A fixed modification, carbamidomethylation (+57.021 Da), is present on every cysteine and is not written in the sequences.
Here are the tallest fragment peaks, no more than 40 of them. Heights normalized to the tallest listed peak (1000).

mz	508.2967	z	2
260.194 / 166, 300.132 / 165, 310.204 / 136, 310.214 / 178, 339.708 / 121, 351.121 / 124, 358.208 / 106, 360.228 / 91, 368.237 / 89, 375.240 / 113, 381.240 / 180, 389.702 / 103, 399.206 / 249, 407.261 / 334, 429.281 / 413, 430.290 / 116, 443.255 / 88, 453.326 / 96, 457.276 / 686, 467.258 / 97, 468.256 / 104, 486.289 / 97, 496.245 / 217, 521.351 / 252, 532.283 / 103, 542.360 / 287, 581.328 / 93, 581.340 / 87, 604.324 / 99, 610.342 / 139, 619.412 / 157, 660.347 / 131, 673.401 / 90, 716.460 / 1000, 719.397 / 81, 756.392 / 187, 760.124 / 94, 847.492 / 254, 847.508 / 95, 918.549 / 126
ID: PAMPVIFIK (99%)
Modified residues: none; Elemental formula: C50H82N10O10S; Share of listed intensity explained: 48%; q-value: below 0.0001; Observed mass: 1014.579 Da; Peptide ends: one end was not made by the enzyme; Order taken from the database: I8-K9
Annotation:
y2 260.194
y3 407.261
y5 619.412
y5^2+ 310.214
y6 716.460
y7 847.508
y8 918.549
b3 300.132
b5 496.245
b7 756.392
a5 468.256
internal VIF 360.228
internal PVIF 457.276

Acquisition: Sample conditions: organism: Macaca fascicularis; material: sperm. The protein sample was treated with trypsin for digestion. The instrument was timsTOF Pro.